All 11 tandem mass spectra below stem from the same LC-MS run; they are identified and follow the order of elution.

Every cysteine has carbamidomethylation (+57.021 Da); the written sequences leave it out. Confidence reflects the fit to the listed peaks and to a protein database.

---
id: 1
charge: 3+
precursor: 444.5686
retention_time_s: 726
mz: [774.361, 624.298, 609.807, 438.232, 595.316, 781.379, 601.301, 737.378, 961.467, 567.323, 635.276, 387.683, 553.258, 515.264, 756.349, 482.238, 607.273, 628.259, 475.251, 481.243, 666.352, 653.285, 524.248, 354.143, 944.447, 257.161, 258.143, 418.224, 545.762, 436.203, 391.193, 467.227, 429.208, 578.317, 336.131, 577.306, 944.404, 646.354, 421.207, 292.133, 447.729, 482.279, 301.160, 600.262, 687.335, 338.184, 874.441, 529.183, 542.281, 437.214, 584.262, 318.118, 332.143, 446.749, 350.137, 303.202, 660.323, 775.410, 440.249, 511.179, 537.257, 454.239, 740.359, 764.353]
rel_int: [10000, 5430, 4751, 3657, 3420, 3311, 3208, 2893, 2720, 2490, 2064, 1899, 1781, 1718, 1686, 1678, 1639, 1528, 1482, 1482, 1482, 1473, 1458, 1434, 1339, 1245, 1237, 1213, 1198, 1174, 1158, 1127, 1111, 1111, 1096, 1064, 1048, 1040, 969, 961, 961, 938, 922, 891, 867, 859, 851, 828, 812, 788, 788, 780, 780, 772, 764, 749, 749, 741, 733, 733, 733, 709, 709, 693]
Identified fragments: 438.232 (y3), 553.258 (y4), 624.298 (y5), 737.378 (y6), 874.441 (y7), 961.467 (y8), 481.243 (y8^2), 545.762 (y9^2), 609.807 (y10^2), 595.316 (b5), 447.729 (b8^2), 257.161 (y2-18), 258.143 (y2-17), 421.207 (y3-17), 607.273 (y5-17), 429.208 (y7-17^2), 944.447 (y8-17), 601.301 (y10-17^2), 440.249 (b4-18), 577.306 (b5-18), 567.323 (a5), 666.352 (precursor^2), 338.184 (internal-SHI), 437.214 (internal-HIAD)
Top hit: IKESHIADYQK (99%)
Calculated mass: 1330.6881 Da
Share of listed intensity explained: 46%
Backbone bonds with an ion: 8 of 10
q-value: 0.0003
Observed mass: 1330.684 Da
Residues the ladder does not order: Y9-K11

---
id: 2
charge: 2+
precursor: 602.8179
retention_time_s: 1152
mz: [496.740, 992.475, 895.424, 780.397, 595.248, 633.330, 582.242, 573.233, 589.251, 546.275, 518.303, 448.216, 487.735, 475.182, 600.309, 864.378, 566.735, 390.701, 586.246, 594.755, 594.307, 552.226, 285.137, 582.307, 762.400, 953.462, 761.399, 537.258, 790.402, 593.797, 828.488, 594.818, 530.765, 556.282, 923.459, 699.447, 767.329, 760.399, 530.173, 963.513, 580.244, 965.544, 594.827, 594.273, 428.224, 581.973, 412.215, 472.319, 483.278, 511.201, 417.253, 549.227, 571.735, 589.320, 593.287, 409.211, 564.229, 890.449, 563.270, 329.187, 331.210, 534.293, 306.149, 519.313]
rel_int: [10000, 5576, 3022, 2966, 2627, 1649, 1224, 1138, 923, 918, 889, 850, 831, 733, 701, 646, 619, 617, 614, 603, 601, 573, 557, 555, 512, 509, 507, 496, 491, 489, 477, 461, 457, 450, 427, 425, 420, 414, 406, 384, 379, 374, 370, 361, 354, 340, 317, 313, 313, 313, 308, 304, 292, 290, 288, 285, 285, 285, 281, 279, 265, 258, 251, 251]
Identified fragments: 417.253 (y3), 518.303 (y4), 633.330 (y5), 780.397 (y6), 390.701 (y6^2), 895.424 (y7), 448.216 (y7^2), 992.475 (y8), 496.740 (y8^2), 546.275 (y9^2), 487.735 (y8-18^2), 594.307 (precursor-17^2), 475.182 (internal-PDFD)
Top hit: IVPDFDTNRK (99%)
Calculated mass: 1203.6248 Da
Share of listed intensity explained: 54%
Backbone bonds with an ion: 7 of 9
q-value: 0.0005
Observed mass: 1203.621 Da
Residues the ladder does not order: N8-K10

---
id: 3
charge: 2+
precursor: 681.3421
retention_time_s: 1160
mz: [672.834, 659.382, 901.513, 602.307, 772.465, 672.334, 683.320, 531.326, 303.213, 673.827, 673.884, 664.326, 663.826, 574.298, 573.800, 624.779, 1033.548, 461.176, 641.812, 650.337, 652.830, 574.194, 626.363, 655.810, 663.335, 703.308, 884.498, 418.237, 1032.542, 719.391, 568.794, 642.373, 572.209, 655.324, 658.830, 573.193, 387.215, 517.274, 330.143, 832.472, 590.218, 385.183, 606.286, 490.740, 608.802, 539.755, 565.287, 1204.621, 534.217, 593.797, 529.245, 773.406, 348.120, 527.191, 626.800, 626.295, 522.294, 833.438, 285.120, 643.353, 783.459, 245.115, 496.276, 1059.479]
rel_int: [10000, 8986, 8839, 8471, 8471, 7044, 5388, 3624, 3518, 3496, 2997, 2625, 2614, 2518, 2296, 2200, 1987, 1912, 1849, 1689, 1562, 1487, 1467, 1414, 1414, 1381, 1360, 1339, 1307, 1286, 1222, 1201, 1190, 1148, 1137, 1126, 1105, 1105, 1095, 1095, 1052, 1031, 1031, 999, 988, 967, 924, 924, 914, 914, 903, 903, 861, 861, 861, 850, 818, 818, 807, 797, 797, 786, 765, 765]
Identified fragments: 303.213 (y2), 418.237 (y3), 531.326 (y4), 659.382 (y5), 772.465 (y6), 901.513 (y7), 1032.542 (y8), 573.800 (y9^2), 602.307 (y10^2), 652.830 (y11^2), 330.143 (b4), 461.176 (b5), 590.218 (b6), 703.308 (b7), 1059.479 (b10), 884.498 (y7-17), 565.287 (y9-17^2), 593.797 (y10-17^2), 572.209 (b6-18), 573.193 (b6-17), 672.334 (precursor-18^2), 672.834 (precursor-17^2), 574.298 (y9^2 M+1)
Top hit: GTGNMELQLDRK (99%)
Calculated mass: 1360.6769 Da
Share of listed intensity explained: 58%
Backbone bonds with an ion: 10 of 11
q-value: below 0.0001
Observed mass: 1360.670 Da
Residues the ladder does not order: R11-K12

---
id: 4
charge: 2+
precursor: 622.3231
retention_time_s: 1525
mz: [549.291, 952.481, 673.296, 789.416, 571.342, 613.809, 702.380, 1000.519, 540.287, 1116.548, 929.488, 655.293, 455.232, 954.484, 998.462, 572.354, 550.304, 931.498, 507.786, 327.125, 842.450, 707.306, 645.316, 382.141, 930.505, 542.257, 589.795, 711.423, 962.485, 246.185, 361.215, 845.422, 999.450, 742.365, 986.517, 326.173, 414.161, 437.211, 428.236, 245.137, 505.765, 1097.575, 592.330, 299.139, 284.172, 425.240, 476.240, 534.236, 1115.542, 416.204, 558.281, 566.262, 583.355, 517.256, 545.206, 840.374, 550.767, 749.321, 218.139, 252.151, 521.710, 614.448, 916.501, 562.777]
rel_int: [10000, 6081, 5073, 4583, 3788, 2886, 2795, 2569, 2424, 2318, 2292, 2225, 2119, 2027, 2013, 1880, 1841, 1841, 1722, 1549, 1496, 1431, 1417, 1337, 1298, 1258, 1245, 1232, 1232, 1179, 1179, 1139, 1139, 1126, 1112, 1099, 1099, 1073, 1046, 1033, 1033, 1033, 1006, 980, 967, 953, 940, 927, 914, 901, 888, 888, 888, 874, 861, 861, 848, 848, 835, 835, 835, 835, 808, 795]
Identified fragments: 246.185 (y2), 361.215 (y3), 571.342 (y5), 702.380 (y6), 789.416 (y7), 952.481 (y8), 1115.542 (y9), 558.281 (y9^2), 455.232 (b3), 542.257 (b4), 673.296 (b5), 998.462 (b8), 437.211 (b3-18), 655.293 (b5-18), 613.809 (precursor-17^2), 326.173 (internal-PID), 382.141 (internal-YSM), 425.240 (internal-PIDV), 545.206 (internal-YYSM)
Top hit: KYYSMPIDVK (99%)
Calculated mass: 1242.6318 Da
Share of listed intensity explained: 39%
Backbone bonds with an ion: 7 of 9
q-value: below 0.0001
Observed mass: 1242.632 Da
Residues the ladder does not order: P6-I7, V9-K10
Probably co-isolated: FPASMQSIVHK, charge 2, m/z 622.83; its peaks: 284.172 (y2), 534.236 (b5), 583.355 (y5), 842.450 (y7), 929.488 (y8), 1000.519 (y9), 1097.575 (y10)

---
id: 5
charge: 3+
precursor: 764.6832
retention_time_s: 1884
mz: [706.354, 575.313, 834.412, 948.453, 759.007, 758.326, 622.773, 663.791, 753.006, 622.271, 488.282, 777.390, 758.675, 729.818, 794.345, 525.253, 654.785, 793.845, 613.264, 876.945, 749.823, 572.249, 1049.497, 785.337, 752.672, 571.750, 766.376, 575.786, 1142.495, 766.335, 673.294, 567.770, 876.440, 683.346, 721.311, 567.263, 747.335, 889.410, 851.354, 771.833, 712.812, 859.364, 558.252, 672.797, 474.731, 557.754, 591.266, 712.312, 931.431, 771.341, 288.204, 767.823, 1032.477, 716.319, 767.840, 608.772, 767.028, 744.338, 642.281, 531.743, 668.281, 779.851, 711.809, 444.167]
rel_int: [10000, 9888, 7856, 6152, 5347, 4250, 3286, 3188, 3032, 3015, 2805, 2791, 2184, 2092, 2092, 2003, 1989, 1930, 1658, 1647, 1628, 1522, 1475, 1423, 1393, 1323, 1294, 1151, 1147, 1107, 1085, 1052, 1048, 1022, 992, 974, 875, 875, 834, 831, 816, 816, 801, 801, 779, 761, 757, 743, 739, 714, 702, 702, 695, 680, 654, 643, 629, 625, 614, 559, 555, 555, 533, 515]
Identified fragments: 288.204 (y2), 488.282 (y4), 575.313 (y5), 706.354 (y6), 777.390 (y7), 834.412 (y8), 948.453 (y9), 474.731 (y9^2), 1049.497 (y10), 525.253 (y10^2), 1142.495 (b10), 571.750 (b10^2), 622.271 (b11^2), 672.797 (b12^2), 729.818 (b13^2), 758.326 (b14^2), 793.845 (b15^2), 859.364 (b16^2), 931.431 (y9-17), 1032.477 (y10-17), 567.263 (y11-17^2), 613.264 (b11-18^2), 663.791 (b12-18^2), 721.311 (b13-17^2), 785.337 (b15-17^2), 758.675 (precursor-18^3), 759.007 (precursor-17^3), 567.770 (y11-17^2 M+1), 572.249 (b10^2 M+1), 622.773 (b11^2 M+1), 673.294 (b12^2 M+1), 794.345 (b15^2 M+1)
Top hit: YPLHWGGDSETTNGAMSAELR (90%)
Calculated mass: 2291.0277 Da
Share of listed intensity explained: 74%
Backbone bonds with an ion: 9 of 20
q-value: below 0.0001
Observed mass: 2291.028 Da
Residues the ladder does not order: Y1-E10, A18-E19, L20-R21

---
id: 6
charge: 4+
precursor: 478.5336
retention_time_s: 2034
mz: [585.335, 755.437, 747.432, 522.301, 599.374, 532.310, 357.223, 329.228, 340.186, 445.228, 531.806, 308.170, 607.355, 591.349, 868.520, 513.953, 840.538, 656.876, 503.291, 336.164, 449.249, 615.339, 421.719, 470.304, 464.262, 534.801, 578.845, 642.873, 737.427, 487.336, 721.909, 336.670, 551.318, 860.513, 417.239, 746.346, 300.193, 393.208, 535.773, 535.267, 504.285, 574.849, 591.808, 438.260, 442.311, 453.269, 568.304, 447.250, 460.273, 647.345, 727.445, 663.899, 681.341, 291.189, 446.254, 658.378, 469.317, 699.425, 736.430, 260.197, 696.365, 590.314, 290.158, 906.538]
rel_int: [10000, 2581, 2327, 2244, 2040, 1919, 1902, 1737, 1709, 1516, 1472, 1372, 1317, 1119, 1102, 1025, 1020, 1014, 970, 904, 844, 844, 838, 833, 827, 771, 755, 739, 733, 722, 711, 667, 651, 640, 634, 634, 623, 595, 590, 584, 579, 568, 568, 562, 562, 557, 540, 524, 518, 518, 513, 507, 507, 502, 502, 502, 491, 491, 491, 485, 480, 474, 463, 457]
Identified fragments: 260.197 (y2), 599.374 (y5), 300.193 (y5^2), 736.430 (y6), 906.538 (y8), 522.301 (y9^2), 578.845 (y10^2), 607.355 (y11^2), 663.899 (y12^2), 357.223 (b3), 470.304 (b4), 585.335 (b5), 755.437 (b7), 868.520 (b8), 503.291 (b9^2), 531.806 (b10^2), 656.876 (b12^2), 438.260 (b12^3), 551.318 (b15^3), 291.189 (y5-18^2), 568.304 (b5-17), 737.427 (b7-18), 329.228 (a3), 442.311 (a4), 727.445 (a7), 308.170 (internal-GIH), 340.186 (internal-PEL), 445.228 (internal-HGLH), 453.269 (internal-PELI), 532.310 (b10^2 M+1)
Top hit: RTVIDLGIHGLHPELIK (99%)
Calculated mass: 1910.1102 Da
Share of listed intensity explained: 63%
Backbone bonds with an ion: 11 of 16
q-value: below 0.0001
Observed mass: 1910.105 Da
Residues the ladder does not order: R1-V3, P13-L15, I16-K17

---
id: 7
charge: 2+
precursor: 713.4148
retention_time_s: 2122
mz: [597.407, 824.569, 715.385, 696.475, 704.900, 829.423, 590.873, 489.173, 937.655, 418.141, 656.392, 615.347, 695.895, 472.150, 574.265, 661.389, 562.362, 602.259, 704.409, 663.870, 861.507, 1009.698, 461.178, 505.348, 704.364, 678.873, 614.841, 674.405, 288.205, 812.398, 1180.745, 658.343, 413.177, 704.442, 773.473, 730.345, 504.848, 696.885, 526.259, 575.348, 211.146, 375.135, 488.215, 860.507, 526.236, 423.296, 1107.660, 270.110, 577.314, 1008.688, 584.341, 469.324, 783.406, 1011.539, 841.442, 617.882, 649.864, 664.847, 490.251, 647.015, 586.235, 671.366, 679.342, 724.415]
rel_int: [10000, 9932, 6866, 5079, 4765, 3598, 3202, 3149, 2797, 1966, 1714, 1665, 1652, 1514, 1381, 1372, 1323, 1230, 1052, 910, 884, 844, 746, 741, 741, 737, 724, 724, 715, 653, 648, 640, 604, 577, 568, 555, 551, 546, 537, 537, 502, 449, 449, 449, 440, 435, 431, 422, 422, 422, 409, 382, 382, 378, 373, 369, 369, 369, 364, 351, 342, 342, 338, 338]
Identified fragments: 597.407 (y5), 696.475 (y6), 824.569 (y7), 937.655 (y8), 1008.688 (y9), 504.848 (y9^2), 562.362 (y10^2), 1180.745 (y11), 590.873 (y11^2), 656.392 (y12^2), 418.141 (b4), 489.173 (b5), 602.259 (b6), 829.423 (b8), 472.150 (b5-17), 812.398 (b8-17), 461.178 (a5), 574.265 (a6), 704.409 (precursor-18^2), 704.900 (precursor-17^2), 211.146 (internal-PI), 375.135 (internal-MGDA), 423.296 (internal-VPII)
Top hit: NMGDAIKVPIIVR (99%)
Calculated mass: 1424.8174 Da
Share of listed intensity explained: 65%
Backbone bonds with an ion: 8 of 12
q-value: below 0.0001
Observed mass: 1424.815 Da
Residues the ladder does not order: P9-R13

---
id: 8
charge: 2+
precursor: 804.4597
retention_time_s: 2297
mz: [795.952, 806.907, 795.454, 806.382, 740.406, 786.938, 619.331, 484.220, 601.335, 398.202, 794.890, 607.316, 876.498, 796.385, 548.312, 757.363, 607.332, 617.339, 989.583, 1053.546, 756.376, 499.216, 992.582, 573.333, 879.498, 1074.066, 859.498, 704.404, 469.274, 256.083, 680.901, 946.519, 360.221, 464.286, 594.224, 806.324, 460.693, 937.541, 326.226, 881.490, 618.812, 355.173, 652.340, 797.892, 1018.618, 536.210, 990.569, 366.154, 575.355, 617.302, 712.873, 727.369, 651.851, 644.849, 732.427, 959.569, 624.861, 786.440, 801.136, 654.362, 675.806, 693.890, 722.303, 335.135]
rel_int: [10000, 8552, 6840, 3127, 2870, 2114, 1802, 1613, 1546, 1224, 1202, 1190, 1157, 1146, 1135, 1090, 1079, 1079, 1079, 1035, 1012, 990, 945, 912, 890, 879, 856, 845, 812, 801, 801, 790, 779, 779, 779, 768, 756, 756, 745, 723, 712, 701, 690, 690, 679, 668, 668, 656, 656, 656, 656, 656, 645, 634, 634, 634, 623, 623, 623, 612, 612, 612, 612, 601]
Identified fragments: 360.221 (y4), 619.331 (y7), 732.427 (y8), 879.498 (y9), 992.582 (y10), 740.406 (y15^2), 469.274 (b5), 876.498 (b8), 989.583 (b9), 624.861 (b12^2), 601.335 (y7-18), 644.849 (b13-17^2), 693.890 (b14-18^2), 795.454 (precursor-18^2), 795.952 (precursor-17^2)
Top hit: KPVGSFLFLGTTGVGK (90%)
Calculated mass: 1606.9083 Da
Share of listed intensity explained: 38%
Backbone bonds with an ion: 7 of 15
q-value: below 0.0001
Observed mass: 1606.905 Da
Residues the ladder does not order: P2-S5, G10-T12, G13-K16

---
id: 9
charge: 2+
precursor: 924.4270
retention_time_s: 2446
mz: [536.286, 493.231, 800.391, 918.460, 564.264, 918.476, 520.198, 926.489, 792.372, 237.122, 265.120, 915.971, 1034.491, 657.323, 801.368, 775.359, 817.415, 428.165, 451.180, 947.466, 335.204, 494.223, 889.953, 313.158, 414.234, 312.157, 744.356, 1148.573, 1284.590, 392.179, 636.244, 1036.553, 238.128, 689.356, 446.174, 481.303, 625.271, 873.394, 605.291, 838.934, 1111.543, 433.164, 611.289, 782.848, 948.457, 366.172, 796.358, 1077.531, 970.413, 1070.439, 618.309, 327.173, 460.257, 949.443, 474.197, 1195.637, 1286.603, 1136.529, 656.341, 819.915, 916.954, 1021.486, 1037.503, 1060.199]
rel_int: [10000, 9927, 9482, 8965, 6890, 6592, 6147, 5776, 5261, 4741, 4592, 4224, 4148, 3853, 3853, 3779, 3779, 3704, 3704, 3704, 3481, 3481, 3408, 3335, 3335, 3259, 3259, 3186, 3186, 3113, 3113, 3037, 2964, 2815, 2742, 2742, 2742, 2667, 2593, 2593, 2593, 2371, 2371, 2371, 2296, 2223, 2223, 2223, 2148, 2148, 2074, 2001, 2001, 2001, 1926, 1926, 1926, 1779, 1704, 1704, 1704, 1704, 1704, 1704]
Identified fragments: 656.341 (y5), 800.391 (y7), 947.466 (y8), 1034.491 (y9), 1284.590 (y11), 792.372 (y14^2), 265.120 (b2), 493.231 (b4), 564.264 (b5), 796.358 (b7-18), 237.122 (a2), 392.179 (internal-YLD)
Top hit: TYLDASYSFGSFNTFK (90%)
Calculated mass: 1846.8414 Da
Share of listed intensity explained: 26%
Backbone bonds with an ion: 7 of 15
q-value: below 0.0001
Observed mass: 1846.839 Da
Residues the ladder does not order: T1-Y2, L3-D4, S6-Y7, G10-S11, F12-K16

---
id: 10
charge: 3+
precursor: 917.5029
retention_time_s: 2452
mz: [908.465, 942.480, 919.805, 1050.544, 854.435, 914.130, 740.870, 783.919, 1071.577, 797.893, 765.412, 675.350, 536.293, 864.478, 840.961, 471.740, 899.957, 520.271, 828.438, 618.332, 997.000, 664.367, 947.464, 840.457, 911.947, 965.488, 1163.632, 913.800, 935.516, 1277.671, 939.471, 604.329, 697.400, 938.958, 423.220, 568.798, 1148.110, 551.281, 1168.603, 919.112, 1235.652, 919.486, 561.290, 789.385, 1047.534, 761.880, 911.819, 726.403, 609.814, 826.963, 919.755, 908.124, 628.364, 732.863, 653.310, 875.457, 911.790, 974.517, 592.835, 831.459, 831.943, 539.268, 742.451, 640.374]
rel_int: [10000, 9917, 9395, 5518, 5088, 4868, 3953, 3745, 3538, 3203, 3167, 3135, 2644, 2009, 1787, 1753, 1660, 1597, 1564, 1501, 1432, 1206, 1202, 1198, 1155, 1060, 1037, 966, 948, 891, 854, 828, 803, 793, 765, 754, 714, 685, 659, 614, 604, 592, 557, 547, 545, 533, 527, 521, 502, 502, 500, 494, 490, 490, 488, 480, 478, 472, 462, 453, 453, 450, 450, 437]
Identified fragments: 561.290 (y5), 875.457 (y8), 974.517 (y9), 1071.577 (y10), 536.293 (y10^2), 592.835 (y11^2), 1148.110 (y21^2), 628.364 (b7), 726.403 (b14^2), 783.919 (b15^2), 840.457 (b16^2), 997.000 (y18-17^2), 831.459 (b16-18^2), 831.943 (b16-17^2), 911.819 (precursor-17^3), 840.961 (b16^2 M+1)
Top hit: LTGAIATIKPDEIQDLPVSNLGESLR (90%)
Calculated mass: 2749.4862 Da
Share of listed intensity explained: 18%
Backbone bonds with an ion: 8 of 25
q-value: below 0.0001
Observed mass: 2749.487 Da
Residues the ladder does not order: L1-I5, A6-T7, I8-Q14, S19-L21, G22-R26

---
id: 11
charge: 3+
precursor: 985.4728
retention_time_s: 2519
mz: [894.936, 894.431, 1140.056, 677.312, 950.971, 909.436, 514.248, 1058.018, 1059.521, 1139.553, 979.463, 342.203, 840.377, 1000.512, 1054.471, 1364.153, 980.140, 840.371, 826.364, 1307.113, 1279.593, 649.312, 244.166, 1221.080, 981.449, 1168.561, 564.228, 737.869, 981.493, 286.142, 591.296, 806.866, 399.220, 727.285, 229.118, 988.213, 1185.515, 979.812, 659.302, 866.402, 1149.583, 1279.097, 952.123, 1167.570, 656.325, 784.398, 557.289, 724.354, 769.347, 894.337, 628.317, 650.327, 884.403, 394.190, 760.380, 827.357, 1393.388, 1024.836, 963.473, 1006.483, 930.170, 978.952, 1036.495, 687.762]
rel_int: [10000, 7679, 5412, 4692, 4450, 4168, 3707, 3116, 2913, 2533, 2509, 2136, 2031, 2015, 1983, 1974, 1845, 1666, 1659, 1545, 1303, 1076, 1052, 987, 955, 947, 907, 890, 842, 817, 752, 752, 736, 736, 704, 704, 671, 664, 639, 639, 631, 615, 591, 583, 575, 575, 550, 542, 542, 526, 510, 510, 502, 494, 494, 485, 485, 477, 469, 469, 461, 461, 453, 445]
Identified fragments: 244.166 (y2), 557.289 (y5), 656.325 (y12^2), 737.869 (y13^2), 894.431 (y16^2), 950.971 (y17^2), 1000.512 (y18^2), 1058.018 (y19^2), 1139.553 (y20^2), 1221.080 (y21^2), 1307.113 (y23^2), 909.436 (y24^3), 229.118 (b2), 342.203 (b3), 399.220 (b4), 514.248 (b5), 677.312 (b6), 840.377 (b7), 1054.471 (b9), 1167.570 (b10), 659.302 (b6-18), 979.463 (precursor-18^3), 979.812 (precursor-17^3), 894.936 (y16^2 M+1), 980.140 (precursor-17^3 M+1), 1140.056 (y20^2 M+1)
Top hit: DILGDYYDVLPTDYGTHQFIAPTDPK (99%)
Calculated mass: 2953.4022 Da
Share of listed intensity explained: 69%
Backbone bonds with an ion: 13 of 25
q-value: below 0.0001
Observed mass: 2953.397 Da
Residues the ladder does not order: D1-I2, P11-D13, G15-A21, P22-D24, P25-K26

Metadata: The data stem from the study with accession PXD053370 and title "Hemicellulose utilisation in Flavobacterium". The origin of the sample is Flavobacterium sp. F52. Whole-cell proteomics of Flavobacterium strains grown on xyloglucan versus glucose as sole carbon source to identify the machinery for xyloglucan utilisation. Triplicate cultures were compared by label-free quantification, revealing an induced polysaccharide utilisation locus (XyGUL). Recorded for this sample: strain: DSM2064 (UW101); material: whole cells; medium: minimal A medium with xyloglucan. Protein digestion was performed with trypsin. Analysis was carried out on Orbitrap Fusion.